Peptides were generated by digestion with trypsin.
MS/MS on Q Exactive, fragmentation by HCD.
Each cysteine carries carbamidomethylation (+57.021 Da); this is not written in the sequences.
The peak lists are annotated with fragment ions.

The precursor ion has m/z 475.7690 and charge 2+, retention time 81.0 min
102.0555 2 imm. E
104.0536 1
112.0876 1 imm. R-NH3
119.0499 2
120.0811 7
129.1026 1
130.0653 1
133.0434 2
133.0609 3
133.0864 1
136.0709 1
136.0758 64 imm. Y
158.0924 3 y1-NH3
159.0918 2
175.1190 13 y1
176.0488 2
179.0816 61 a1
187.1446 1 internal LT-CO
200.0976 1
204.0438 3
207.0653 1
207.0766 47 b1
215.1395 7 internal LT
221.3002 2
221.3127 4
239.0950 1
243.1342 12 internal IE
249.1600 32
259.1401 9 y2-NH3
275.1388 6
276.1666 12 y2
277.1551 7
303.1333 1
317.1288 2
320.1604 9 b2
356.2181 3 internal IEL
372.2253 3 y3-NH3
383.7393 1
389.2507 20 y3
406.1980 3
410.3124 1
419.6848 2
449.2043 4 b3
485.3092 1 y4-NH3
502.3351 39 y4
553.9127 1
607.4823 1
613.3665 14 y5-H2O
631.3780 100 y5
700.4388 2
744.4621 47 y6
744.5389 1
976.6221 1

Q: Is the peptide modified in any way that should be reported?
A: Yes, it is modified: carbamylation on the N-terminus.

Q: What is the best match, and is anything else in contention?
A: [Carbamyl]-YIELLTR
Confidence: 90%

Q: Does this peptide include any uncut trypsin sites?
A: No site was missed.